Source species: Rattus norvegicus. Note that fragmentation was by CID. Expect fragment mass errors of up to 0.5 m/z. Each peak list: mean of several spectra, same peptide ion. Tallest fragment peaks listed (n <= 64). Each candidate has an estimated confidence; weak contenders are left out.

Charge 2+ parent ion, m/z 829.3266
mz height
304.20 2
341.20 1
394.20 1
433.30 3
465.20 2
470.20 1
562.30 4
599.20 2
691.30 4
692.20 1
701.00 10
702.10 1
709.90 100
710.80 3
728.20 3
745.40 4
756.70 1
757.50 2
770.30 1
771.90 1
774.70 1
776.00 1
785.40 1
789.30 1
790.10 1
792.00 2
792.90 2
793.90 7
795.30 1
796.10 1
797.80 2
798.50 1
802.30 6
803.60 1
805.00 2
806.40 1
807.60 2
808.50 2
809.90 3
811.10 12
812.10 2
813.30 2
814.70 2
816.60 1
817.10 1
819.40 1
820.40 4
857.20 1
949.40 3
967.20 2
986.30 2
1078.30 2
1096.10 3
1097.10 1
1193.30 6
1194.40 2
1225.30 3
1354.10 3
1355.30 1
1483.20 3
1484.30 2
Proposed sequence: Q[Gln->pyro-Glu]GAPGADEEEEEEER (confidence 0.99)
Modifications: cyclisation to pyroglutamate on Q1 | Molecular formula: C65H96N18O33
Peak annotations: 709.90 y12^2+ | 701.00 y12-18^2+ | 1193.30 y9 | 802.30 y6-18 | 745.40 y13^2+ | 1483.20 b14 | 1225.30 b12 | 1096.10 b11 | 433.30 y3 | 465.20 b6 | 967.20 b10 | 1194.40 y9 M+1 | 1484.30 b14 M+1 | 1097.10 b11 M+1